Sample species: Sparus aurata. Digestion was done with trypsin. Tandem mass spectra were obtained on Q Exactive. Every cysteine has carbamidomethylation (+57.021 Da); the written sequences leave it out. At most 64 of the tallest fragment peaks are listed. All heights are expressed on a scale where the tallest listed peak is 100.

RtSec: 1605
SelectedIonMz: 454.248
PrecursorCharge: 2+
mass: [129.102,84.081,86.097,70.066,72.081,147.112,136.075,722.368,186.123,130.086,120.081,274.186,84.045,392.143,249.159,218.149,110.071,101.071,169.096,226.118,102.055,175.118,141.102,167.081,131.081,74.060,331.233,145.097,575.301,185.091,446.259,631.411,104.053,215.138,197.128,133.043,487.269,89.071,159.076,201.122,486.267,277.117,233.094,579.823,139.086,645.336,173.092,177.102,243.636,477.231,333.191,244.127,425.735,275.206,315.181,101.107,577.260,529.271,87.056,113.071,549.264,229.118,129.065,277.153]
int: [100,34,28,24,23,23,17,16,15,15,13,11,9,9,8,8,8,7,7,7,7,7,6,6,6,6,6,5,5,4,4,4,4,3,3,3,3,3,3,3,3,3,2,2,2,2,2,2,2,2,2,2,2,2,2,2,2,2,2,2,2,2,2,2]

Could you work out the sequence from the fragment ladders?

The neutral mass is 906.481 Da for the 2+ precursor at m/z 454.248.

Beginning at water plus a proton (19.018), read the y ions from the C-terminus:
y1 147.112: +128.094 = K
y2 218.149: +71.037 = A
y3 331.233: +113.084 = L/I
y4 446.259: +115.026 = D
y5 575.301: +129.042 = E
y6 722.368: +147.067 = F
The last y ion falls 185.12 short of MH+, which corresponds to tentatively G + K, order unknown

Take a proton (1.007) as the start and read the b series from the N-terminus:
b2 186.123: +185.116 = tentatively G + K, order unknown
b3 333.191: +147.068 = F
b5 577.260: +244.069 = tentatively D + E, or M(+15.99) + P, order unknown
How far from the last b ion to MH+ minus water? 312.22 = tentatively R + R

Partial sequence: <gap 185.116>FEDLAK. Any L could be I.

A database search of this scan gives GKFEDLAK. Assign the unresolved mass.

The gap of 185.116 is GK, calculated 185.116.
Calculated mass 906.481 Da; observed 906.481 Da.

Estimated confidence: confident
Explained peaks: [(129.10, "y1-H2O"), (84.08, "immonium K-NH3"), (86.10, "immonium L/I"), (147.11, "y1"), (722.37, "y6"), (186.12, "b2"), (130.09, "y1-NH3"), (120.08, "immonium F"), (84.05, "immonium E-H2O"), (392.14, "internal FED"), (218.15, "y2"), (169.10, "b2-NH3"), (102.06, "immonium E"), (331.23, "y3"), (575.30, "y5"), (446.26, "y4"), (201.12, "y2-NH3"), (333.19, "b3"), (425.74, "y7++"), (315.18, "b3-H2O"), (101.11, "immonium K"), (577.26, "b5"), (549.26, "a5")]